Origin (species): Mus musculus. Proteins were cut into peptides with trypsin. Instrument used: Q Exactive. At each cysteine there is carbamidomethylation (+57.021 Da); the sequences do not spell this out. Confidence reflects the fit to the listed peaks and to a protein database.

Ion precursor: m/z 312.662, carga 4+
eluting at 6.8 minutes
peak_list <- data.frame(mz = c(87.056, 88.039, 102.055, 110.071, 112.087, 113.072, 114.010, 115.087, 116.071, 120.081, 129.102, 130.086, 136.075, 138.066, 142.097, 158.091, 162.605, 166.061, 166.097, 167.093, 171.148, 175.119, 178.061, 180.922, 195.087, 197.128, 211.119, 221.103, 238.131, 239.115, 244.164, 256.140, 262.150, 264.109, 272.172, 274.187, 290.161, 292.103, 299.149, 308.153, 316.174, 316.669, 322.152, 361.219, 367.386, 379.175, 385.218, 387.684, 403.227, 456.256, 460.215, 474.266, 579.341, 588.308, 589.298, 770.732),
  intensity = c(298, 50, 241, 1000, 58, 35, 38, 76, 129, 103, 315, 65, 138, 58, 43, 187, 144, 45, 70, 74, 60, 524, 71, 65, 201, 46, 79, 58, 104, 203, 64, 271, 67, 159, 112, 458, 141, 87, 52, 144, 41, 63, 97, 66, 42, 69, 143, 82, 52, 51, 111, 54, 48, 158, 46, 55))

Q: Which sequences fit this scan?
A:
#1 HTINGHNAEVR [0.99]

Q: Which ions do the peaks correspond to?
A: imm N at 87.056; imm E at 102.055; imm H at 110.071; imm R-NH3 at 112.087; y1-NH3 at 158.091; int GH-CO at 167.093; y1 at 175.119; int GH at 195.087; a2 at 211.119; b2-H2O at 221.103; b2 at 239.115; y2 at 274.187; precursor-H2O++++ at 308.153; b6-NH3++ at 322.152; b7-NH3++ at 379.175; y3-H2O at 385.218; b7++ at 387.684; y3 at 403.227; y4-H2O at 456.256; y4 at 474.266; y5 at 588.308

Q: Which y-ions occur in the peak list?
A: y1, y2, y3, y4 and y5.

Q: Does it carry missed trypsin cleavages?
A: No missed cleavages.

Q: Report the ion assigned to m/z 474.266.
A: The peak at m/z 474.266 belongs to y4, i.e. the last 4 residues (AEVR), charge 1+.